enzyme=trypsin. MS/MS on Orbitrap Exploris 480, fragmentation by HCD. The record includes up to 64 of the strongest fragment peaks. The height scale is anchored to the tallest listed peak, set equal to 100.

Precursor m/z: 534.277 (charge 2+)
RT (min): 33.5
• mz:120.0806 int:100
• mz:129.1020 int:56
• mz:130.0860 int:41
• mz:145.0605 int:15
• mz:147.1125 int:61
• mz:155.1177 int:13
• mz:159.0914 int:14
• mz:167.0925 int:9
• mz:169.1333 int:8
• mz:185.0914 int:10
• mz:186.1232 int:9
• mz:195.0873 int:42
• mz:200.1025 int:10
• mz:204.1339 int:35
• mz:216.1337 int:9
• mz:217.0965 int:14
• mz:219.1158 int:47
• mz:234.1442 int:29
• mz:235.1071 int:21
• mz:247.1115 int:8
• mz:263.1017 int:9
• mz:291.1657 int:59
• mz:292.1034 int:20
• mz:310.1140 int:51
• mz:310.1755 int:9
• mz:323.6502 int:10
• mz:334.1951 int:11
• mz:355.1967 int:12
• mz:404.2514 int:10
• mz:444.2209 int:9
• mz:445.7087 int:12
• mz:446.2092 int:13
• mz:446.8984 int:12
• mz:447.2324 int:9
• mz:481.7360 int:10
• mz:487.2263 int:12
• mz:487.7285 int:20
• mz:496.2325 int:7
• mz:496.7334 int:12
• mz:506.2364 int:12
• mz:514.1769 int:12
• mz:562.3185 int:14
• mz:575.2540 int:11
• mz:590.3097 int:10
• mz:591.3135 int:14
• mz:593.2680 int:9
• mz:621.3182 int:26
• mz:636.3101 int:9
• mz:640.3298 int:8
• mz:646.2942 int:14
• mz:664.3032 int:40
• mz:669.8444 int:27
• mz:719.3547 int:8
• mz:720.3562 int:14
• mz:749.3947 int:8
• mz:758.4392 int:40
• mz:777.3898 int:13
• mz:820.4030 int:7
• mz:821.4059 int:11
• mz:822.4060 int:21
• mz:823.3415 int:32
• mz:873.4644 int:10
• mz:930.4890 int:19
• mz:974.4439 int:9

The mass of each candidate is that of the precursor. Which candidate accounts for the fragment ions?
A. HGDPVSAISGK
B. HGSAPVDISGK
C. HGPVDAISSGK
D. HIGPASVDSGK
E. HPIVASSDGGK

Candidate A. b and y ions with a match: 14 for A, 9 for B, 9 for C, 5 for D and 4 for E.

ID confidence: near certain, 99%
Fragment assignments:
y1+	147.1125
y2+	204.1339
y3+	291.1657
y4+	404.2514
y6+	562.3185
y8+	758.4392
y9+	873.4644
y10+	930.4890
b2+	195.0873
b3+	310.1140
b5+	506.2364
b6+	593.2680
b7+	664.3032
b8+	777.3898
y1-H2O+	129.1020
y1-NH3+	130.0860
y2-H2O+	186.1232
b3-H2O+	292.1034
b6-H2O+	575.2540
b7-H2O+	646.2942
b7-H2O++	323.6502
a2+	167.0925
a7+	636.3101
a8+	749.3947
SG internal	145.0605
PVSA internal	355.1967